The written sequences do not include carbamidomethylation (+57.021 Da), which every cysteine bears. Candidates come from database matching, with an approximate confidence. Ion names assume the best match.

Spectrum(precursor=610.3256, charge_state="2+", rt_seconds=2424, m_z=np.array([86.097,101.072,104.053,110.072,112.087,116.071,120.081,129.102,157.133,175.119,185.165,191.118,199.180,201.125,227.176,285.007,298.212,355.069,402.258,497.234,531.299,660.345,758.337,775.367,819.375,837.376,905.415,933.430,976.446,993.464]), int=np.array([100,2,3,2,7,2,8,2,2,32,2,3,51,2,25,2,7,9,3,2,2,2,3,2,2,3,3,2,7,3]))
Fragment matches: 175.12 is y(1) | 402.26 is y(3) | 531.30 is y(4) | 660.35 is y(5) | 775.37 is y(6) | 993.46 is y(8) | 497.23 is y(8)++ | 227.18 is b(2) | 298.21 is b(3) | 758.34 is y(6)-NH3 | 905.42 is y(7)-NH3 | 976.45 is y(8)-NH3 | 199.18 is a(2) | 86.10 is Imm-L/I | 112.09 is Imm-R-NH3 | 120.08 is Imm-F
Top hit: IIAFDEEARR (very high)
Molecular formula: C53H86N16O17 | Calculated monoisotopic mass: 1218.6357 Da | Share of listed intensity explained: 87% | Backbone bonds with an ion: 7 of 9 | Precursor neutral mass: 1218.637 Da | Residues whose order the peaks leave open: A8-R9

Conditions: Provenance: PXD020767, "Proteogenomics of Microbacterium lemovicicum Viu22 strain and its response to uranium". The sample originates from Microbacterium sp. LEw-1055. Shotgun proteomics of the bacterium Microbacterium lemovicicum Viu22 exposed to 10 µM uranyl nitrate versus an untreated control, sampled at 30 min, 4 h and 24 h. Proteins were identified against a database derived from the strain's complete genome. Proteins separated by SDS-PAGE, bands sliced and digested with trypsin; peptides analysed by nanoLC-MS/MS on a Q Exactive HF with a 180-min gradient. Conditions of this sample: strain: Viu22. Digestion protease: trypsin. Run on Q Exactive HF.